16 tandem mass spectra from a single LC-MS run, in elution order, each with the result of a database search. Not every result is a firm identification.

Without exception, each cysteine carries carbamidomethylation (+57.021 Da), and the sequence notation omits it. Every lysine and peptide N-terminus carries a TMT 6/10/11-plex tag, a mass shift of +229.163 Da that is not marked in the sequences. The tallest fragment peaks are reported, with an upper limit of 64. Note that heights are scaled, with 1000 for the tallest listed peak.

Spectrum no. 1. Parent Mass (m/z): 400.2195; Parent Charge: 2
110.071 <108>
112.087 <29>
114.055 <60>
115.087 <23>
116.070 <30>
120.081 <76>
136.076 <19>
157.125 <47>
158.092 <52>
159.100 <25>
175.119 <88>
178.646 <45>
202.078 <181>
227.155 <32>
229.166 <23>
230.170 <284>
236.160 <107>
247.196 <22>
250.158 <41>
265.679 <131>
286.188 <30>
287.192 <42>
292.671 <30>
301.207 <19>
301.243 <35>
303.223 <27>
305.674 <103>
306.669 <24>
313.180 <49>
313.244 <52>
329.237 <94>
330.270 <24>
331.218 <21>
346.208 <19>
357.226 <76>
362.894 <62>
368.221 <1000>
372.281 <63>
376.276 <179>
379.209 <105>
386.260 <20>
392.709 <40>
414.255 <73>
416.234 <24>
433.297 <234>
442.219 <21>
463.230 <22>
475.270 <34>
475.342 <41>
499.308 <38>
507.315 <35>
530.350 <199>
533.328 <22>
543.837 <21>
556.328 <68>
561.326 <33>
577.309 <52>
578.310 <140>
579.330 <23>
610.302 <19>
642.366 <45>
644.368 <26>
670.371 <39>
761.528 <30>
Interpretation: unassigned

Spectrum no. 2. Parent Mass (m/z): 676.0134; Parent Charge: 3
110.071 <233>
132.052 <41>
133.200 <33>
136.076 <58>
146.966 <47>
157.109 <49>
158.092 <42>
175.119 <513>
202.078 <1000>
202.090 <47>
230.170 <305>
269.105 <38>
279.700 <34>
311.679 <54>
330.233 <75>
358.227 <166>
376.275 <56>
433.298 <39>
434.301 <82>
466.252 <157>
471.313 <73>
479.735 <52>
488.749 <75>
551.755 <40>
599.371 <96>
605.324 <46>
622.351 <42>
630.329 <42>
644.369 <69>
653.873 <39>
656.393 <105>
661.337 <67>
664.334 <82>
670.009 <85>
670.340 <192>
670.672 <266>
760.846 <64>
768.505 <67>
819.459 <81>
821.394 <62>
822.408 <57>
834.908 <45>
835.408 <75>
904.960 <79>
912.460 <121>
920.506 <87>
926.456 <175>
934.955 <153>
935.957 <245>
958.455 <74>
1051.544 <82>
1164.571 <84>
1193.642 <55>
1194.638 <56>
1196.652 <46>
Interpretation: QLQGYTMHSERPGHR (confidence 95%)
Formula: C83[13C]4H137N28[15N]O25S; Backbone bonds with an ion: 10 of 14; Order not shown by the fragments: H8-E10, P12-H14
Labelled peaks: imm. H at 110.071 | imm. Y at 136.076 | y1-H2O at 157.109 | y1-NH3 at 158.092 | y1 at 175.119 | intact tag at 230.170 | int. MH at 269.105 | y5^2 at 311.679 | a1 at 330.233 | b1 at 358.227 | y4 at 466.252 | b2 at 471.313 | y8-NH3^2 at 479.735 | b3 at 599.371 | y5-NH3 at 605.324 | y5 at 622.351 | b4 at 656.393 | parent-H2O^3 at 670.009 | parent-NH3^3 at 670.340 | parent-NH3^3 iso1 at 670.672 | b5 at 819.459 | y7-NH3 at 821.394 | y14^2 at 834.908 | y14^2 iso1 at 835.408 | b6 at 920.506 | b14^2 at 926.456 | y8-NH3 at 958.455 | b7 at 1051.544

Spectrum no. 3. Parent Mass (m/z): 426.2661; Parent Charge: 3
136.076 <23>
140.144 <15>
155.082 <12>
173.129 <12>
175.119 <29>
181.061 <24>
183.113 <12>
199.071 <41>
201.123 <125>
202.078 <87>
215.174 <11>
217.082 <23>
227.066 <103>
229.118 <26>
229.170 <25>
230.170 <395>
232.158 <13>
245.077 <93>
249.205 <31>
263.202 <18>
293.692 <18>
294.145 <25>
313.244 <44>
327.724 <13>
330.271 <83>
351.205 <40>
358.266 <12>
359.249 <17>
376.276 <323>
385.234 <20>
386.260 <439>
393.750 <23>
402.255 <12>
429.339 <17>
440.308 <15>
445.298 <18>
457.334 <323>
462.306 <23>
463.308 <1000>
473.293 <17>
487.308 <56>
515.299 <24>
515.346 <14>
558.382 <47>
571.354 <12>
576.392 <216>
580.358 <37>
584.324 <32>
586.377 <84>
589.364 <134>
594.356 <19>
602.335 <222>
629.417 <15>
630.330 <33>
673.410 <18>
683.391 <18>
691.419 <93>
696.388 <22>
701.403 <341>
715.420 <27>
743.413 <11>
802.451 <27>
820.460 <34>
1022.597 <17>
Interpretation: GSLVDLSK (confidence 80%)
Labelled peaks: int. SL-CO at 173.129 | int. SL-H2O at 183.113 | int. SL at 201.123 | int. DL at 229.118 | intact tag at 230.170 | y2^2 at 232.158 | y1-H2O at 358.266 | y1-NH3 at 359.249 | y1 at 376.276 | y2-H2O at 445.298 | y2 at 463.308 | b3 at 487.308 | y3-H2O at 558.382 | y3 at 576.392 | b4 at 586.377 | y4-H2O at 673.410 | b5-H2O at 683.391 | y4 at 691.419 | b5 at 701.403

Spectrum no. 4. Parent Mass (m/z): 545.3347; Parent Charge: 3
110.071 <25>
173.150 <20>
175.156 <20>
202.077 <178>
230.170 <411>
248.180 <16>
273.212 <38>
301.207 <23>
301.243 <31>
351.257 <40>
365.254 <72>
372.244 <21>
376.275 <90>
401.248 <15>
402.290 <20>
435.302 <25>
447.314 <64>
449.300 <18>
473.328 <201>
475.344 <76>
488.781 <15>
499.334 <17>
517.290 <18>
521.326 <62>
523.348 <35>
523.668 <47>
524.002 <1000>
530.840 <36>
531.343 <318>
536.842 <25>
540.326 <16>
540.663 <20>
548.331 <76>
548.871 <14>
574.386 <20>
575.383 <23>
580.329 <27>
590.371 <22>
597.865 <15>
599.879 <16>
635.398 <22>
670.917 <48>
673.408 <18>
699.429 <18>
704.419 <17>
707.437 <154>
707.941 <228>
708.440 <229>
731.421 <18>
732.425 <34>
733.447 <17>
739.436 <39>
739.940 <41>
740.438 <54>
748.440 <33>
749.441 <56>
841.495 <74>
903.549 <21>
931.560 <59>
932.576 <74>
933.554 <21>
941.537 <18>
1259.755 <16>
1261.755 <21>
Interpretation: unassigned

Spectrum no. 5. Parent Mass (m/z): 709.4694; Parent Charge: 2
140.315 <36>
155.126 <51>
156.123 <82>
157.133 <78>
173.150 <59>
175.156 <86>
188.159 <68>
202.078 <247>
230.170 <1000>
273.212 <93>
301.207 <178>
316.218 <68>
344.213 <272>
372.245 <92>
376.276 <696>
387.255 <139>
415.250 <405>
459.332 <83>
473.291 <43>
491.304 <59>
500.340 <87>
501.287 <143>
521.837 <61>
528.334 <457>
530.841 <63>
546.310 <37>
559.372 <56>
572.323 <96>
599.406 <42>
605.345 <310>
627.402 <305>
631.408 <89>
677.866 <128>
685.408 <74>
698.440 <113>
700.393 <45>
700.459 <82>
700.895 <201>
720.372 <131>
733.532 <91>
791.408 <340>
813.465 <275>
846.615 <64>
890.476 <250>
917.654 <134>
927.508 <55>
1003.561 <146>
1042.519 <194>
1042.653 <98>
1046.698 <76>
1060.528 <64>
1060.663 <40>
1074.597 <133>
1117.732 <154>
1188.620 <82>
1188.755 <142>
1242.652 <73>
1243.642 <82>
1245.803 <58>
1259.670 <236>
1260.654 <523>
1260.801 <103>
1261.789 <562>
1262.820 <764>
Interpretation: AAEALKK (confidence 85%) / AAEAIKK (confidence 5%)
Formula: C56[13C]12H119N12[15N]3O16; Backbone bonds with an ion: 6 of 6; Order not shown by the fragments: none
Labelled peaks (first sequence): intact tag at 230.170 | a1 at 273.212 | b1 at 301.207 | b2 at 372.245 | y1 at 376.276 | y4^2 at 459.332 | a3 at 473.291 | b3 at 501.287 | b6^2 at 521.837 | y6^2 at 559.372 | b4 at 572.323 | b5 at 685.408 | parent-H2O^2 at 700.459 | y2 at 733.532 | y3 at 846.615 | y4 at 917.654 | y5 at 1046.698 | y6 at 1117.732

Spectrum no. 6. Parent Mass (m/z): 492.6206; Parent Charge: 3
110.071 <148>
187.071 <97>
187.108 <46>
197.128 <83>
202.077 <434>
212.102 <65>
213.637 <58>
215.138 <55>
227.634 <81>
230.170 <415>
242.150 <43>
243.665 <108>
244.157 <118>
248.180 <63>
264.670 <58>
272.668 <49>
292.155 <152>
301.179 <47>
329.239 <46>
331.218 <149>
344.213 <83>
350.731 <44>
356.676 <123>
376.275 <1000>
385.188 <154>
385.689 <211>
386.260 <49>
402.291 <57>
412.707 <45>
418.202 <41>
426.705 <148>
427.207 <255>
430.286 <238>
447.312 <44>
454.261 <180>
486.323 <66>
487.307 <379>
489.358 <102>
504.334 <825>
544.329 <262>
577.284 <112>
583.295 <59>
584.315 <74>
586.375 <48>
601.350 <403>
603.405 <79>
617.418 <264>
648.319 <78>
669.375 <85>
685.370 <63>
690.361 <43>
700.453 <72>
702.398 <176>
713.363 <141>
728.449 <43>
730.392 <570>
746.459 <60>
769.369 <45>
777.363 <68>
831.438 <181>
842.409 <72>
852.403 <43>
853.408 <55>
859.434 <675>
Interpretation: TVNGEELQK (confidence 99%)
Formula: C58[13C]8H112N14[15N]2O21; Backbone bonds with an ion: 8 of 8; Order not shown by the fragments: none
Labelled peaks: int. GE at 187.071 | intact tag at 230.170 | int. LQ at 242.150 | y2-NH3^2 at 244.157 | b1 at 331.218 | y1 at 376.275 | a2 at 402.291 | b2 at 430.286 | y2-H2O at 486.323 | y2-NH3 at 487.307 | y2 at 504.334 | b3 at 544.329 | b4 at 601.350 | y3 at 617.418 | a5 at 702.398 | b5-NH3 at 713.363 | y4-H2O at 728.449 | b5 at 730.392 | y4 at 746.459 | a6 at 831.438 | b6-NH3 at 842.409 | b6 at 859.434

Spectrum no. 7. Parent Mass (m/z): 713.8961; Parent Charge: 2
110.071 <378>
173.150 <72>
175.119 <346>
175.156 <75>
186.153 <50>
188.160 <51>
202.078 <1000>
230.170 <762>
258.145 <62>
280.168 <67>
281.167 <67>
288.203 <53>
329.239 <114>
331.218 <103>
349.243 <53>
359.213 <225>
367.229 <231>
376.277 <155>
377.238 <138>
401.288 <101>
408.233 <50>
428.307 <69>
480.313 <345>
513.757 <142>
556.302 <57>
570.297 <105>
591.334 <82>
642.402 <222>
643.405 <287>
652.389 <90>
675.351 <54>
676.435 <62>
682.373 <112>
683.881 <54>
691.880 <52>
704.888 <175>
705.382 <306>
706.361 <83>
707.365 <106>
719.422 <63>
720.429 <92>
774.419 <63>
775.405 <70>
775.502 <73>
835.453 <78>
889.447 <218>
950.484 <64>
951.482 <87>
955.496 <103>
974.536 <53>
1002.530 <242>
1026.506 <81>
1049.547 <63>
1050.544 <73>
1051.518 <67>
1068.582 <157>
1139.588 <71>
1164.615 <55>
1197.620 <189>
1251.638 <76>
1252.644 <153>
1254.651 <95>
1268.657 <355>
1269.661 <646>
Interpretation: EISSENLHLR (confidence 90%)
Formula: C58[13C]4H104N17[15N]O20; Backbone bonds with an ion: 7 of 9; Order not shown by the fragments: S3-E5
Labelled peaks: imm. H at 110.071 | y1 at 175.119 | intact tag at 230.170 | y2 at 288.203 | a1 at 331.218 | b1 at 359.213 | y3-NH3 at 408.233 | b8^2 at 570.297 | y5 at 652.389 | parent-H2O^2 at 704.888 | parent-NH3^2 at 705.382 | b5 at 775.405 | b6 at 889.447 | y8 at 955.496 | a7 at 974.536 | b7 at 1002.530 | y9 at 1068.582 | b8 at 1139.588

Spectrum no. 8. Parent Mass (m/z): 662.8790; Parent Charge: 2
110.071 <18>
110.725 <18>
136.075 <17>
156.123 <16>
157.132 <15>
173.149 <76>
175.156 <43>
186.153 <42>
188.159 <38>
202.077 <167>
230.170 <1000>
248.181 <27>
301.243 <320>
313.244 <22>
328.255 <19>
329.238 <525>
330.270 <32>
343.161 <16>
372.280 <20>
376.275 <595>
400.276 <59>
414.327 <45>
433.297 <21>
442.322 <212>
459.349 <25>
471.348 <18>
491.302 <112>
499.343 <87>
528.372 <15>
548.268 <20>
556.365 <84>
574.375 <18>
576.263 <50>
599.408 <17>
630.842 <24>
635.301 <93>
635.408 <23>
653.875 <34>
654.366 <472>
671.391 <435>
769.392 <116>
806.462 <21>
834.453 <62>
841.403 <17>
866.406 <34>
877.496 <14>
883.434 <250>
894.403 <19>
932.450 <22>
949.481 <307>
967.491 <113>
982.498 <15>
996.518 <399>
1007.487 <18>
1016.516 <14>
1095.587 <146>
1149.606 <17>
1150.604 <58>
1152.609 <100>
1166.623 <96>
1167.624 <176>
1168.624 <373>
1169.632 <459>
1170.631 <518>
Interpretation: VINDYDK (confidence 90%)
Formula: C54[13C]8H99N11[15N]2O18; Backbone bonds with an ion: 6 of 6; Order not shown by the fragments: none
Labelled peaks: imm. Y at 136.075 | intact tag at 230.170 | a1 at 301.243 | b1 at 329.238 | int. IND at 343.161 | y1 at 376.275 | a2 at 414.327 | b2 at 442.322 | y2 at 491.302 | a3 at 528.372 | b3 at 556.365 | parent-H2O^2 at 653.875 | y3 at 654.366 | b4 at 671.391 | y4 at 769.392 | a5 at 806.462 | b5 at 834.453 | y5-NH3 at 866.406 | y5 at 883.434 | b6-NH3 at 932.450 | b6 at 949.481 | y6 at 996.518

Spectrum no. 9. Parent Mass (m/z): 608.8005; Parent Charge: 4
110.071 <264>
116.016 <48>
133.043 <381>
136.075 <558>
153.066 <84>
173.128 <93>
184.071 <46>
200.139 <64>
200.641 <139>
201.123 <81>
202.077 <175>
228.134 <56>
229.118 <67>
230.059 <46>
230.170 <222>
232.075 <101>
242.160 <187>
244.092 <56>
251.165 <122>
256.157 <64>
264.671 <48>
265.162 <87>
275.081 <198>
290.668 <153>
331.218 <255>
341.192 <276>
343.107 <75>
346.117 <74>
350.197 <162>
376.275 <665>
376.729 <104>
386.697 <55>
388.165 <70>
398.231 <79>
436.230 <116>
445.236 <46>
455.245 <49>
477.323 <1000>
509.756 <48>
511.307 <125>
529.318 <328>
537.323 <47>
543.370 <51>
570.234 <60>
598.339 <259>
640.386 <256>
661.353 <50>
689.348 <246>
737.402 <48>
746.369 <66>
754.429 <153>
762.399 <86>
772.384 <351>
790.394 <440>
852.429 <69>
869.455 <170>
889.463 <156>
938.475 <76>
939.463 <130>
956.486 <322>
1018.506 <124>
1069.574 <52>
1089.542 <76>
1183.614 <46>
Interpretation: not identified

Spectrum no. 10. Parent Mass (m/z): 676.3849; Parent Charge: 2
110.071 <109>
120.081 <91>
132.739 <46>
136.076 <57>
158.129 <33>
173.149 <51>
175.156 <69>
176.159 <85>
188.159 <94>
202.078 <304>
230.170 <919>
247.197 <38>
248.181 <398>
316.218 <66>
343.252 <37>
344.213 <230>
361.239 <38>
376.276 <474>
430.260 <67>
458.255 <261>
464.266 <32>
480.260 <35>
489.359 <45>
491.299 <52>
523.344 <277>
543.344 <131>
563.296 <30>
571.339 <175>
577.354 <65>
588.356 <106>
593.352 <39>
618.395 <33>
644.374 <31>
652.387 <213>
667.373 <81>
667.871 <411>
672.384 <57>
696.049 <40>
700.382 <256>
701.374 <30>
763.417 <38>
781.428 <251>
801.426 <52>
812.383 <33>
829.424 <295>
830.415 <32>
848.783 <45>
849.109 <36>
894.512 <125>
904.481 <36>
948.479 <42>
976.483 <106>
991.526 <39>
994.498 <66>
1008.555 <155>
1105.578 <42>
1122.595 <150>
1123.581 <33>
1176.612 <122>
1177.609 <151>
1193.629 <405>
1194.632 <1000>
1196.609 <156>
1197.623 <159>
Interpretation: NNLEEFK (confidence 95%)
Formula: C55[13C]8H100N12[15N]2O18; Backbone bonds with an ion: 6 of 6; Order not shown by the fragments: none
Labelled peaks: imm. F at 120.081 | intact tag at 230.170 | a1 at 316.218 | b1 at 344.213 | y1 at 376.276 | a2 at 430.260 | b2 at 458.255 | y2 at 523.344 | a3 at 543.344 | b3 at 571.339 | y3 at 652.387 | parent-H2O^2 at 667.373 | parent-NH3^2 at 667.871 | a4 at 672.384 | b4 at 700.382 | y4-H2O at 763.417 | y4 at 781.428 | a5 at 801.426 | b5 at 829.424 | y5 at 894.512 | y6-NH3 at 991.526 | y6 at 1008.555

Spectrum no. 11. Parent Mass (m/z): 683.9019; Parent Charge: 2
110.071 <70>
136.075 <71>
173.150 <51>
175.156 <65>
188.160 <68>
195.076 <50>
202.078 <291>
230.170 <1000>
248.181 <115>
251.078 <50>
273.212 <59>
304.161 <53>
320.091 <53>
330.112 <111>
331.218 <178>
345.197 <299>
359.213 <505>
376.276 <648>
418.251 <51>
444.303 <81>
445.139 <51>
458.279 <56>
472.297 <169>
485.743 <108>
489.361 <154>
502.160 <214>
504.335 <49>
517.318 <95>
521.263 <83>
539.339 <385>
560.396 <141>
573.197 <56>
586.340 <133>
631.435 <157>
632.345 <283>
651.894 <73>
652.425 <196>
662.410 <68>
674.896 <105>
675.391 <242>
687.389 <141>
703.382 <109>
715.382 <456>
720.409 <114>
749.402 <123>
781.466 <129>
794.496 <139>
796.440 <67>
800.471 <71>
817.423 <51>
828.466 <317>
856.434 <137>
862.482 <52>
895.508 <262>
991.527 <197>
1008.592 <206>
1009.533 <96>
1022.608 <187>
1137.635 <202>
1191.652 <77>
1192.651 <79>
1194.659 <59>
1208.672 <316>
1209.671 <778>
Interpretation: EINEIYK (confidence 90%)
Formula: C57[13C]8H105N11[15N]2O18; Backbone bonds with an ion: 6 of 6; Order not shown by the fragments: none
Labelled peaks: imm. Y at 136.075 | intact tag at 230.170 | a1 at 331.218 | b1 at 359.213 | y1 at 376.276 | a2 at 444.303 | b2 at 472.297 | y2 at 539.339 | b3 at 586.340 | y3 at 652.425 | parent-H2O^2 at 674.896 | parent-NH3^2 at 675.391 | a4 at 687.389 | b4 at 715.382 | y4 at 781.466 | a5 at 800.471 | b5 at 828.466 | y5 at 895.508 | b6 at 991.527 | y6 at 1008.592

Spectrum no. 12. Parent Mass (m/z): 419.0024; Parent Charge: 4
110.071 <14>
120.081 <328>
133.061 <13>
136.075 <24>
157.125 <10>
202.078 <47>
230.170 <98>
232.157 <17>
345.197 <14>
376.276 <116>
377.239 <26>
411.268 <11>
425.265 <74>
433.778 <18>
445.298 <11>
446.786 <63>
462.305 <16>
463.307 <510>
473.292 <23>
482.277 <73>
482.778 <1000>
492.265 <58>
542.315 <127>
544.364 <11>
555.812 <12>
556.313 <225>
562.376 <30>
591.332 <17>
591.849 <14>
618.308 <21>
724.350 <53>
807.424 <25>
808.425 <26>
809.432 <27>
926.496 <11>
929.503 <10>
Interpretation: FDKDFVSK (confidence 98%)
Formula: C70[13C]12H128N13[15N]3O20; Backbone bonds with an ion: 7 of 7; Order not shown by the fragments: none
Labelled peaks: imm. F at 120.081 | intact tag at 230.170 | y2^2 at 232.157 | y1 at 376.276 | b1 at 377.239 | b3^2 at 425.265 | y2-H2O at 445.298 | y2 at 463.307 | int. DK at 473.292 | b4^2 at 482.778 | b2 at 492.265 | y3-H2O at 544.364 | b5^2 at 556.313 | y3 at 562.376

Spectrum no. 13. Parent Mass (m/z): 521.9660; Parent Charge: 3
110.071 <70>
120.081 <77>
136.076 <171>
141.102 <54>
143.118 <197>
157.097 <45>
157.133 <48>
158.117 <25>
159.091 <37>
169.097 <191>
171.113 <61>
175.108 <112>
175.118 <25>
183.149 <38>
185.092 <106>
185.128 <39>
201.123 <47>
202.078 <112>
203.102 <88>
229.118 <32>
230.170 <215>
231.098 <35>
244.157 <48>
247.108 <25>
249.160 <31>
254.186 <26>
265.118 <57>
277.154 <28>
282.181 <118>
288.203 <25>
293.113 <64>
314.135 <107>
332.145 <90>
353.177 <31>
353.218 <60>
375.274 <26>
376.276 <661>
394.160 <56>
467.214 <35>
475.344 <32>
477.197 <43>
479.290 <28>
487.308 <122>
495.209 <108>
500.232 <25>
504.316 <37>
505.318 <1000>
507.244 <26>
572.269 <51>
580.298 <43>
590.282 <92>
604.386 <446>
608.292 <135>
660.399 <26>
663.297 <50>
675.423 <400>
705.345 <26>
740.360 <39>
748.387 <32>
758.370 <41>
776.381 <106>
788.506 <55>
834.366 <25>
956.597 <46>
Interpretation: no peptide assigned

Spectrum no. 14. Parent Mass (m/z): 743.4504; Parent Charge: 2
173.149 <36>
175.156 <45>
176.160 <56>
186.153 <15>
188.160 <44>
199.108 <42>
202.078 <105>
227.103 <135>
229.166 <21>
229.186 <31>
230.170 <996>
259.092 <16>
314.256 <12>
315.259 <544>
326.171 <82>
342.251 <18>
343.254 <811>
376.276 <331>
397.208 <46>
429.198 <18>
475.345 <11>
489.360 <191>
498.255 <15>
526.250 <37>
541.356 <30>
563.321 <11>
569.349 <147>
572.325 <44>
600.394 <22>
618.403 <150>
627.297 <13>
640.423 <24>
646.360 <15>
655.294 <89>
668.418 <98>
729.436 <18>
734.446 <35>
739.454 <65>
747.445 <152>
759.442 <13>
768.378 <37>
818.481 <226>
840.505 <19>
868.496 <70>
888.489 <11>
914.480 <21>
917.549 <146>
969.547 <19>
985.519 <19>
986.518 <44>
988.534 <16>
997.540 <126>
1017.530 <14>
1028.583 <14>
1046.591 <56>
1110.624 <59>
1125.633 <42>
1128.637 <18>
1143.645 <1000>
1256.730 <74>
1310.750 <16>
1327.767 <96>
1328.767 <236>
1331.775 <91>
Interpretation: LPEVAEEIK (confidence 99%)
Formula: C62[13C]8H118N12[15N]2O20; Backbone bonds with an ion: 8 of 8; Order not shown by the fragments: none
Labelled peaks: int. PE-CO at 199.108 | int. PE at 227.103 | intact tag at 230.170 | int. EE at 259.092 | a1 at 315.259 | int. PEV at 326.171 | b1 at 343.254 | y1 at 376.276 | int. PEVA at 397.208 | int. EVAE at 429.198 | y2 at 489.360 | int. PEVAE at 526.250 | a3 at 541.356 | y8-H2O^2 at 563.321 | b3 at 569.349 | y8^2 at 572.325 | y3-H2O at 600.394 | y3 at 618.403 | a4 at 640.423 | int. PEVAEE at 655.294 | b4 at 668.418 | y4-H2O at 729.436 | parent-H2O^2 at 734.446 | b5 at 739.454 | y4 at 747.445 | y5 at 818.481 | a6 at 840.505 | b6 at 868.496 | y6 at 917.549 | a7 at 969.547 | b7 at 997.540 | y7-H2O at 1028.583 | y7 at 1046.591 | b8 at 1110.624 | y8-H2O at 1125.633 | y8 at 1143.645

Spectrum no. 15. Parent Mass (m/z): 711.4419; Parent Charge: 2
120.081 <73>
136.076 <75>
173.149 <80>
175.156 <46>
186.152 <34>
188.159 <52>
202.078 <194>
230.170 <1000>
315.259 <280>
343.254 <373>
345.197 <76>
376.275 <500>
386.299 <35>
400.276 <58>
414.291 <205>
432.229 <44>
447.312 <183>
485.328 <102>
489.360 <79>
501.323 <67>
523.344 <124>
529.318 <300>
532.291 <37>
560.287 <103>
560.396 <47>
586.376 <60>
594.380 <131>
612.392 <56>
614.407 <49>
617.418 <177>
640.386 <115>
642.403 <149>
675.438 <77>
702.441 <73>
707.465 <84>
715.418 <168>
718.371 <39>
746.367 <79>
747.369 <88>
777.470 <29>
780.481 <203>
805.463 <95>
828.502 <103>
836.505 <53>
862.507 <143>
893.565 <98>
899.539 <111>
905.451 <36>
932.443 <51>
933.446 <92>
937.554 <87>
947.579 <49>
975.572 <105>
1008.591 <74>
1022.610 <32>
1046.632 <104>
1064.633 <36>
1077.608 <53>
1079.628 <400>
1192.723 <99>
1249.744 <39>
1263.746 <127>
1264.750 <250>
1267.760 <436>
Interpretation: IGEIYGIAK (confidence 99%)
Formula: C61[13C]8H114N12[15N]2O17; Backbone bonds with an ion: 8 of 8; Order not shown by the fragments: none
Labelled peaks: imm. Y at 136.076 | intact tag at 230.170 | a1 at 315.259 | b1 at 343.254 | y1 at 376.275 | b2 at 400.276 | y2 at 447.312 | a3 at 501.323 | b3 at 529.318 | y3 at 560.396 | a4 at 614.407 | y4 at 617.418 | b4 at 642.403 | parent-H2O^2 at 702.441 | a5 at 777.470 | y5 at 780.481 | b5 at 805.463 | y6 at 893.565 | a7 at 947.579 | b7 at 975.572 | y7 at 1022.610 | y8 at 1079.628

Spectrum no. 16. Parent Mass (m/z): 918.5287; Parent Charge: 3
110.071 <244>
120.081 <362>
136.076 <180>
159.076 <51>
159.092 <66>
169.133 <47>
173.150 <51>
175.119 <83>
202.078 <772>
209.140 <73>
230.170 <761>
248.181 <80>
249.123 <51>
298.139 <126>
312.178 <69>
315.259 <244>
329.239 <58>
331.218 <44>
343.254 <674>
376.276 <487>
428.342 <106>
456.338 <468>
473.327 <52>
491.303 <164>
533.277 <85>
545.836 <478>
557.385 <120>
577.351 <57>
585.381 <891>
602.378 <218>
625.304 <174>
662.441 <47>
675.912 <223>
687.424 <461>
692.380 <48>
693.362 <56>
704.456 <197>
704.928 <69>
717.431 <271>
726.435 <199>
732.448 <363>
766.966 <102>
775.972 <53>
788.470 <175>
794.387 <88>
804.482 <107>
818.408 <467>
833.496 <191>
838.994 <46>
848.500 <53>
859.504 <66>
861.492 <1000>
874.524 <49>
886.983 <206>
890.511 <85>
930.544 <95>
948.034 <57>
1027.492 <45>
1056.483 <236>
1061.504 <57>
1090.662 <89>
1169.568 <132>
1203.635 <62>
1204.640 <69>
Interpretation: KIQFDLFTVGSEAATPVDK (confidence 98%)
Formula: C118[13C]12H208N25[15N]3O36; Backbone bonds with an ion: 12 of 18; Order not shown by the fragments: K1-D5, S11-E12, P16-V17
Labelled peaks: imm. F at 120.081 | intact tag at 230.170 | y1 at 376.276 | y2 at 491.303 | b5^2 at 545.836 | b6^2 at 602.378 | b7^2 at 675.912 | y4 at 687.424 | b8-H2O^2 at 717.431 | b8^2 at 726.435 | b9-H2O^2 at 766.966 | b9^2 at 775.972 | y5 at 788.470 | b10^2 at 804.482 | b11-H2O^2 at 838.994 | y6 at 859.504 | y7 at 930.544 | b13^2 at 948.034 | b5 at 1090.662 | y10 at 1203.635 | y10 iso1 at 1204.640

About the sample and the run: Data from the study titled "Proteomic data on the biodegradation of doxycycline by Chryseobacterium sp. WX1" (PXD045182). This sample is of Chryseobacterium sp. P567 origin. Recorded for this sample: strain: WX1; material: cells; time: 24 h; medium: doxycycline degradation medium. Proteins were digested with trypsin. Fragmentation by HCD; spectra measured on Orbitrap Exploris 480.